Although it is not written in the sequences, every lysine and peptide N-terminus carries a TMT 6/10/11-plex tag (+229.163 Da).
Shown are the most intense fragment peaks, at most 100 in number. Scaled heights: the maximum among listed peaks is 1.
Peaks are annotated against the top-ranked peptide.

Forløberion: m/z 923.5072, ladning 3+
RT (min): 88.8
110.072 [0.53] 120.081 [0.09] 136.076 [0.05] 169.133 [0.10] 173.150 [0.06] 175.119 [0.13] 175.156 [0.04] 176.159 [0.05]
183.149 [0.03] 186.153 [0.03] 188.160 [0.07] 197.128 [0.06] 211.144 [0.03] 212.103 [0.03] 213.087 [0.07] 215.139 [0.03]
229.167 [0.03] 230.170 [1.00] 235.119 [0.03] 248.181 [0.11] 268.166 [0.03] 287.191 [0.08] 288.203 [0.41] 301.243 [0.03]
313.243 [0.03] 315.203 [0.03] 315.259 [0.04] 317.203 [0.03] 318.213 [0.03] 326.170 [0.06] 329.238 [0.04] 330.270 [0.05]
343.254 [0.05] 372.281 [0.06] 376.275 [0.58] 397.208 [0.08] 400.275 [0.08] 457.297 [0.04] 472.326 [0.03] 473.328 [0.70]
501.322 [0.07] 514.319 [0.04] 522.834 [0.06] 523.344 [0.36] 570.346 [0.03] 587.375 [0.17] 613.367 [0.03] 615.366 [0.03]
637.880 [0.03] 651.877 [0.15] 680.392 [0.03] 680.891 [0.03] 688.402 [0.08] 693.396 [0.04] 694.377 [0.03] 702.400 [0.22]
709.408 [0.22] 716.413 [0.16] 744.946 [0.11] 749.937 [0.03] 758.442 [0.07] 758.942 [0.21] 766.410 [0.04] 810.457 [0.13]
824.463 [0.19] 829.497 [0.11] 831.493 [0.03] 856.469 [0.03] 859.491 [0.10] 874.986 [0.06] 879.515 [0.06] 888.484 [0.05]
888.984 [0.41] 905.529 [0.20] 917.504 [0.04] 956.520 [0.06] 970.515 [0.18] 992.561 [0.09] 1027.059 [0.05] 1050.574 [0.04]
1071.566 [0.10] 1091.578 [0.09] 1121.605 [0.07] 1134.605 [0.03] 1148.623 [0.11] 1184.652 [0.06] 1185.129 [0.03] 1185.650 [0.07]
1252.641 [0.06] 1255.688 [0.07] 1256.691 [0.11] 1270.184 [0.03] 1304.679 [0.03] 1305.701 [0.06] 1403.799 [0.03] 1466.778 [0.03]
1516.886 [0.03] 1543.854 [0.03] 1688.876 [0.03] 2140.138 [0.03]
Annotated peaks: 376.275: y_1 +K | 473.328: y_2 +P | 587.375: y_3 +N | 716.413: y_4 +E | 829.497: y_5 +L | 992.561: y_6 +Y | 1121.605: y_7 +E | 1252.641: y_8 +M | 1466.778: y_10 +TL | 1134.605: y_14^2 | 1185.129: y_15^2 +T | 287.191: b_1 +G | 400.275: b_2 +I | 501.322: b_3 +T | 522.834: b_5^2 +WK | 651.877: b_7^2 +EE | 1403.799: b_8 +T | 702.400: b_8^2 | 1516.886: b_9 +L | 758.942: b_9^2 | 824.463: b_10^2 +M | 888.984: b_11^2 +E | 970.515: b_12^2 +Y | 1027.059: b_13^2 +L | 1091.578: b_14^2 +E | 570.346: y_3-NH3 | 514.319: b_5-NH3^2 | 693.396: b_8-H2O^2 | 749.937: b_9-H2O^2 | 372.281: a_2 | 917.504: precursor-H2O^3 | 197.128: int IT-H2O | 212.103: int NP | 215.139: int IT | 136.076: Imm-Y | 230.170: cleaved tag | 1185.650: y_15^2+i
Proposed peptide: GITWKEETLMEYLENPK (prob. 99%)
Molecular formula: C118[13C]12H205N24[15N]3O36S
Precursor error: -2.8 ppm
Explained intensity: 53%
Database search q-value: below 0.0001
Protein match: Cytochrome c (CYCS, P00004)
Protein positions: 57-73
Species: Equus caballus

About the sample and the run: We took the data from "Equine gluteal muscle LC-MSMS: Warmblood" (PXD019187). Organism: Equus caballus. Snap-frozen gluteal muscle in RIPA buffer; FASP trypsin digest; C18 desalting; TMT10 labelling, pooled; OFFGEL fractionation into 12 fractions; EASY-nLC 1200 C18 nano-LC; Q Exactive HF-X, top 20 HCD. The sample: strain: Warmblood; material: gluteus medius muscle; mixed groups: myofibrillar myopathy and control horses in one TMT10 set; extract: RIPA buffer protein extract, tryptic peptides. Proteins were subjected to digestion with trypsin.